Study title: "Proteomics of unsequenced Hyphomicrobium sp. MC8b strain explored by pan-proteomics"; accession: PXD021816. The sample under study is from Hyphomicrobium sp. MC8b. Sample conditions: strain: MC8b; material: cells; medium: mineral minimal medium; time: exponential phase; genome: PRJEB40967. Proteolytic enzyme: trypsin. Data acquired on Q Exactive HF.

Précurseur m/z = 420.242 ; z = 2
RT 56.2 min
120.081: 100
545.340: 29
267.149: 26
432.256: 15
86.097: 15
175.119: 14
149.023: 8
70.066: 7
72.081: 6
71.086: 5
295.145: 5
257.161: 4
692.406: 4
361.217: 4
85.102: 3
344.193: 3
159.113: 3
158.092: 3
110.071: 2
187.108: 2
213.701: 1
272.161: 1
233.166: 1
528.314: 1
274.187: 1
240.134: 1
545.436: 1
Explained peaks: 175.12 = y1 +R, 274.19 = y2 +V, 361.22 = y3 +S, 432.26 = y4 +A, 545.34 = y5 +L, 692.41 = y6 +F, 295.15 = b2 +FF, 158.09 = y1-NH3, 257.16 = y2-NH3, 344.19 = y3-NH3, 528.31 = y5-NH3, 267.15 = a2, 159.11 = SV-CO internal, 187.11 = SV internal, 272.16 = LAS internal, 72.08 = Imm-V, 86.10 = Imm-L/I, 120.08 = Imm-F
Call: FFLASVR
Match confidence: almost certain, 99%
Not ruled out: -
Modified residues: none
Monoisotopic mass: 838.4701 Da
Explained intensity: 89%
Backbone bonds with an ion: 6 of 6